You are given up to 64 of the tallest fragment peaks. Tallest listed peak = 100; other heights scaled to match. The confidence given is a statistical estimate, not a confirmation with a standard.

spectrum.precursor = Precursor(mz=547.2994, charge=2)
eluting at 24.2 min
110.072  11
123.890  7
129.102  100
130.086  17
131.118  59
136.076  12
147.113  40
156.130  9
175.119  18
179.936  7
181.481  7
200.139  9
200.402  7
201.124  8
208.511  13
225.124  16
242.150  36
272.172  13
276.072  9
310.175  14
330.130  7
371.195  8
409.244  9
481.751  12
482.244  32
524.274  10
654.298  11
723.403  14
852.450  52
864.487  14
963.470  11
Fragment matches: 129.102 [y1-18] | 130.086 [y1-17] | 136.076 [imm. Y] | 147.113 [y1] | 200.139 [int(AK)] | 225.124 [b2-17] | 242.150 [b2] | 310.175 [y2] | 371.195 [b3] | 409.244 [y3] | 481.751 [y8-18(2+)] | 482.244 [y8-17(2+)] | 524.274 [y4] | 723.403 [y6] | 852.450 [y7] | 963.470 [y8-17]
Best hit: IQEAKDVYK (confident, 99%)
Mods: none
Elemental formula: C49H80N12O16
Precursor mass error: +2.5 ppm
Intensity explained: 66%
Bond coverage: 6 of 8
Protein: Nicotinamide phosphoribosyltransferase (NAMPT, P43490)
Location: 80-88

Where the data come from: The specimen is from Homo sapiens. Digestion: trypsin. Note that the instrument was Q Exactive HF.